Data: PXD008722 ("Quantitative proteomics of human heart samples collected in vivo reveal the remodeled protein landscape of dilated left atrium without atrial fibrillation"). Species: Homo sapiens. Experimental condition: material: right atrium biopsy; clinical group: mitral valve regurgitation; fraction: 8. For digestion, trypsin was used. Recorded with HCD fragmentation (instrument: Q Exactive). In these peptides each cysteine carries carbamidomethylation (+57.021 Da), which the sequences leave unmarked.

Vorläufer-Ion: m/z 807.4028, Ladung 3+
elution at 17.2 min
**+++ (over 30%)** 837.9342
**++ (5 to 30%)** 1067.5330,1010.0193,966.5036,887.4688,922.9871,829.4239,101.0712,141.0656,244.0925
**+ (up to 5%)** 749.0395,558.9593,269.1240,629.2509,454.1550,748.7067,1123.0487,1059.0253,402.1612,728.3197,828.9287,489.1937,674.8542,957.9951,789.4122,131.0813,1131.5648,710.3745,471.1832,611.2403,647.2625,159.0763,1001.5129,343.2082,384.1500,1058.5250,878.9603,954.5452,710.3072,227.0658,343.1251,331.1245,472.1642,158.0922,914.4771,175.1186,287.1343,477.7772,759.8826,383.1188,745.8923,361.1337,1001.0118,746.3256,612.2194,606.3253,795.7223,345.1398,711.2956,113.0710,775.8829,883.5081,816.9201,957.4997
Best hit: GTQDSSAVPSAAHQEAPVTSRPAR
Reliability: very high, 99%
Not ruled out: n/a
Formula: C99H162N34O37
Theoretical neutral mass: 2419.1840 Da
Bond coverage: 16 of 23
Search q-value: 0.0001
Taxon: Homo sapiens
Neutral mass: 2419.187 Da
Stretches of unproven order: G1-T2, Q14-E15, P17-R21, P22-A23
Fragment ions: 101.0712 [immonium Q], 131.0813 [a2], 141.0656 [b2-18], 158.0922 [y1-17], 159.0763 [b2], 175.1186 [y1], 244.0925 [int. QD], 269.1240 [b3-18], 287.1343 [b3], 331.1245 [int. QDS], 343.2082 [y3], 345.1398 [int. TQD], 361.1337 [int. DSSA], 384.1500 [b4-18], 402.1612 [b4], 471.1832 [b5-18], 472.1642 [b5-17], 477.7772 [y9(2+)], 489.1937 [b5], 606.3253 [y11(2+)], 629.2509 [b7-18], 647.2625 [b7], 674.8542 [y12(2+)], 710.3745 [y13(2+)], 728.3197 [b8-18], 745.8923 [y14(2+)], 746.3256 [b8], 789.4122 [y15(2+)], 828.9287 [y16-18(2+)], 829.4239 [y16-17(2+)], 837.9342 [y16(2+)], 878.9603 [y17-17(2+)], 883.5081 [y8], 887.4688 [y17(2+)], 914.4771 [y18-17(2+)], 922.9871 [y18(2+)], 954.5452 [y9], 957.4997 [y19-18(2+)], 957.9951 [y19-17(2+)], 966.5036 [y19(2+)], 1001.0118 [y20-18(2+)], 1001.5129 [y20-17(2+)], 1010.0193 [y20(2+)], 1058.5250 [y21-18(2+)], 1059.0253 [y21-17(2+)], 1067.5330 [y21(2+)], 1123.0487 [y22-17(2+)], 1131.5648 [y22(2+)]